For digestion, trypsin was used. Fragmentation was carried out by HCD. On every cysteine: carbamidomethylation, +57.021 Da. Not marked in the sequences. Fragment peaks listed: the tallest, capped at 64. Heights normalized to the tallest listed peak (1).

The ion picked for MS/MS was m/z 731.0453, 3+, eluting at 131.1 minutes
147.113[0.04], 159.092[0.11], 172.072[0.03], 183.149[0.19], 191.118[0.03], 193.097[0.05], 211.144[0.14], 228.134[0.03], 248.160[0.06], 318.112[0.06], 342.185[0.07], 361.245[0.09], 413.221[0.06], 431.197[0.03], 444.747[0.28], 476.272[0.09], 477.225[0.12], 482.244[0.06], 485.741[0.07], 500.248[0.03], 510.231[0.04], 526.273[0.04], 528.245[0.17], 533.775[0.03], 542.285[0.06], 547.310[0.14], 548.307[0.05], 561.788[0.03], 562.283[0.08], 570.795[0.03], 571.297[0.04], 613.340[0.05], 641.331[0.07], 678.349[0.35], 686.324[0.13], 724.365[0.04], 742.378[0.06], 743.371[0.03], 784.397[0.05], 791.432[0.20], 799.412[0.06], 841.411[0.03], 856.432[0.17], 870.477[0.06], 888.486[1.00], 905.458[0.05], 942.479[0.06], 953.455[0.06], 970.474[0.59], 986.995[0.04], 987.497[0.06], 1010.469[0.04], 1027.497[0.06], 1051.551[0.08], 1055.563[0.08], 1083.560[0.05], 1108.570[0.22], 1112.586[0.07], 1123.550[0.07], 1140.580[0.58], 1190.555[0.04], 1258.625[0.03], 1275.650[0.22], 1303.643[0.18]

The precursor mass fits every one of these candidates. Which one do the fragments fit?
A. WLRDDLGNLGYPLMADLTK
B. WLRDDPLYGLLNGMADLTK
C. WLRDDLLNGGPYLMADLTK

Pick A, WLRDDLGNLGYPLMADLTK.

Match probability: 0.99
Assigned peaks: y1 at 147.113 | immonium W at 159.092 | internal-GN at 172.072 | internal-PL-CO at 183.149 | internal-PL at 211.144 | internal-NL at 228.134 | y2 at 248.160 | internal-MAD at 318.112 | internal-PLM at 342.185 | y3 at 361.245 | internal-PLMA at 413.221 | internal-LMAD at 431.197 | y8²⁺ at 444.747 | y4 at 476.272 | b8-NH3²⁺ at 477.225 | b8²⁺ at 485.741 | internal-LRDD at 500.248 | y9²⁺ at 526.273 | internal-PLMAD at 528.245 | b9-NH3²⁺ at 533.775 | b9²⁺ at 542.285 | y5 at 547.310 | b10-H2O²⁺ at 561.788 | b10-NH3²⁺ at 562.283 | b10²⁺ at 570.795 | b4 at 571.297 | internal-PLMADL at 641.331 | y6 at 678.349 | b5 at 686.324 | y7 at 791.432 | b6 at 799.412 | b7 at 856.432 | y8-H2O at 870.477 | y8 at 888.486 | a8 at 942.479 | b8-NH3 at 953.455 | b8 at 970.474 | y9 at 1051.551 | a9 at 1055.563 | b9 at 1083.560 | y10 at 1108.570 | a10 at 1112.586 | b10-NH3 at 1123.550 | b10 at 1140.580 | a11 at 1275.650 | b11 at 1303.643